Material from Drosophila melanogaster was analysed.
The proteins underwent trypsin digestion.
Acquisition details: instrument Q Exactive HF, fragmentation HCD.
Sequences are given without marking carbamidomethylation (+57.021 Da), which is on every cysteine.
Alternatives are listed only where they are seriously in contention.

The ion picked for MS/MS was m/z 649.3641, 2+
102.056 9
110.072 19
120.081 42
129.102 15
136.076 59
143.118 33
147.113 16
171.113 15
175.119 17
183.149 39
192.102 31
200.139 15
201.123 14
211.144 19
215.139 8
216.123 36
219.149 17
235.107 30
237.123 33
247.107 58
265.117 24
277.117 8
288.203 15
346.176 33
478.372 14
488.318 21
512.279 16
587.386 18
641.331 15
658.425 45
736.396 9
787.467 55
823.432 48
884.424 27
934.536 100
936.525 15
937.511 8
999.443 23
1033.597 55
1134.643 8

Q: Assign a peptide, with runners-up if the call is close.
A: YTVFEAVTVLR
Estimated probability: 0.99

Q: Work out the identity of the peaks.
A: y8+ 934.536 | immonium Y 136.076 | b2-H2O+ 247.107 | y7+ 787.467 | y9+ 1033.597 | y6+ 658.425 | immonium F 120.081 | b3-H2O+ 346.176 | a2+ 237.123 | int. AV-CO 143.118 | b2+ 265.117 | y4+ 488.318 | y5+ 587.386 | y1+ 175.119 | int. AV 171.113 | y2+ 288.203 | int. TV 201.123 | immonium E 102.056 | y10+ 1134.643 | int. FE 277.117

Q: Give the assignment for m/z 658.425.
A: The m/z 658.425 peak is y6+, meaning the last 6 residues (AVTVLR), charge 1+.

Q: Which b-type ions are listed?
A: b2.